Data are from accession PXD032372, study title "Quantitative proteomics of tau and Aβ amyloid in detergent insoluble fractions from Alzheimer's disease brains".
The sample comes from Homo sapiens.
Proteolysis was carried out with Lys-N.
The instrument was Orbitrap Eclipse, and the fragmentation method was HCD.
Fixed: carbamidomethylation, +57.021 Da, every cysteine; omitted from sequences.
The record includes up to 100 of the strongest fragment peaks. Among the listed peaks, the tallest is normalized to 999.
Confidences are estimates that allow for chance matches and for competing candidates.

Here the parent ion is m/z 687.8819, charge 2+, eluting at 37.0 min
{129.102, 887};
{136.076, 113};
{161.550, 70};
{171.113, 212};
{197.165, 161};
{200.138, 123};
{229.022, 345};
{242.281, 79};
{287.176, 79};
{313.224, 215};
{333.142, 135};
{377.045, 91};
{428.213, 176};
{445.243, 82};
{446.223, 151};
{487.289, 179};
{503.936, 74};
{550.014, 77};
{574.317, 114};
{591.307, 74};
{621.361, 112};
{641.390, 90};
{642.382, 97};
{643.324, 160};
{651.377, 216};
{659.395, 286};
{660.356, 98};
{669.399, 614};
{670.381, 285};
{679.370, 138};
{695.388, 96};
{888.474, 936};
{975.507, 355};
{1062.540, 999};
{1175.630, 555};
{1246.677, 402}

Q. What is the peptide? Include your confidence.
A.
1) KAISSPTVSRLTD (confident)

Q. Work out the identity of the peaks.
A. 1062.540 -> y10 | 888.474 -> y8 | 1175.630 -> y11 | 975.507 -> y9 | 313.224 -> b3 | 487.289 -> b5 | 679.370 -> p-NH3^2+ | 200.138 -> b2 | 621.361 -> b12^2+ | 591.307 -> y5